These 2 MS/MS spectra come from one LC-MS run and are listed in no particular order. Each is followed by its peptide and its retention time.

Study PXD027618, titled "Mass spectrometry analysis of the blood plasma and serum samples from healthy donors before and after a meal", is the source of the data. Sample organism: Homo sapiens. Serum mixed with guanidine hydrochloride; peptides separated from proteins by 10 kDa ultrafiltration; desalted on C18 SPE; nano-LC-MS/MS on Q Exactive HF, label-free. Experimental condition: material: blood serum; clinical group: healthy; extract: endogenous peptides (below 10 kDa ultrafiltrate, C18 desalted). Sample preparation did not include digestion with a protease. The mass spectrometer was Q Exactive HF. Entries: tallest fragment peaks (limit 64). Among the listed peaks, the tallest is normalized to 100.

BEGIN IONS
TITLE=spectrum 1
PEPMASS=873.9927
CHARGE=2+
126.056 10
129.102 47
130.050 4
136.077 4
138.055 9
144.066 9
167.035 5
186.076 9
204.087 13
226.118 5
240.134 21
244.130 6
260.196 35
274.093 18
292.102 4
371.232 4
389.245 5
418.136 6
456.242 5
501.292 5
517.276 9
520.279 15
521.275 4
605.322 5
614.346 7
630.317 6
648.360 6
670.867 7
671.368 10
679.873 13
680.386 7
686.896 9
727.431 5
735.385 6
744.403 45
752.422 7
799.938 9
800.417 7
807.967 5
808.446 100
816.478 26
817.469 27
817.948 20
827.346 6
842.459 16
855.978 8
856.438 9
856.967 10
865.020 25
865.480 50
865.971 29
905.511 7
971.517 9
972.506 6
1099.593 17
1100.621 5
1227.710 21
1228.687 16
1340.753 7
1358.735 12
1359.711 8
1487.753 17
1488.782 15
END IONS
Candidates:
* DKTLLRDEKKMEKL - 0.99
Annotated peaks: b2-H2O 226.12 | b2 244.13 | y2 260.20 | y3-H2O 371.23 | y3 389.25 | int. EKKM 517.28 | y4 520.28 | y4 13C 521.28 | b10++ 614.35 | y5 648.36 | b11-H2O++ 670.87 | b11-NH3++ 671.37 | b11++ 679.87 | b11++ 13C 680.39 | b6 727.43 | b12-H2O++ 735.39 | b12++ 744.40 | y12++ 752.42 | b13-NH3++ 799.94 | y13-NH3++ 807.97 | b13++ 808.45 | y13++ 816.48 | b7 842.46 | parent-H2O++ 865.02 | parent-NH3++ 865.48 | parent-NH3++ 13C 865.97 | y7 905.51 | b8 971.52 | b8 13C 972.51 | b9 1099.59 | b10 1227.71 | b11-H2O 1340.75 | b11 1358.74 | b12 1487.75
Eluted at 21.6 min

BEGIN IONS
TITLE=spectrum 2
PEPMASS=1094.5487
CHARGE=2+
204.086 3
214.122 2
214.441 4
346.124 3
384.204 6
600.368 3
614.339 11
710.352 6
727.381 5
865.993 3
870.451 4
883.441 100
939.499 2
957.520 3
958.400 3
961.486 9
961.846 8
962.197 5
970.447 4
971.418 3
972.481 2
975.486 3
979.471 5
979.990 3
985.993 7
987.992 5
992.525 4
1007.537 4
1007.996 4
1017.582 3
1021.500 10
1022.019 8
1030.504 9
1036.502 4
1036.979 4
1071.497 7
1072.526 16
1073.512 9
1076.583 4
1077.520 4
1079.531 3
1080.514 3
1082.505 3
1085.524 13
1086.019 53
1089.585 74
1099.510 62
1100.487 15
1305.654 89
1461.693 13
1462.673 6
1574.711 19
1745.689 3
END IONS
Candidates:
* VNPFRPGDSEPPPAPGAQRAQ - 0.99
Annotated peaks: b2 214.12 | b5 614.34 | y7-NH3 710.35 | y7 727.38 | b8 883.44 | b9 970.45 | y10-NH3 975.49 | y19-NH3++ 979.47 | b19++ 985.99 | y19++ 987.99 | y10 992.53 | b20++ 1021.50 | y20-NH3++ 1036.50 | y11-NH3 1072.53 | y11-NH3 13C 1073.51 | b10-NH3 1082.51 | parent-H2O++ 1085.52 | parent-NH3++ 1086.02 | y11 1089.59 | b10 1099.51 | y13 1305.65 | b14 1461.69 | b14 13C 1462.67 | y16 1574.71
Eluted at 24.2 min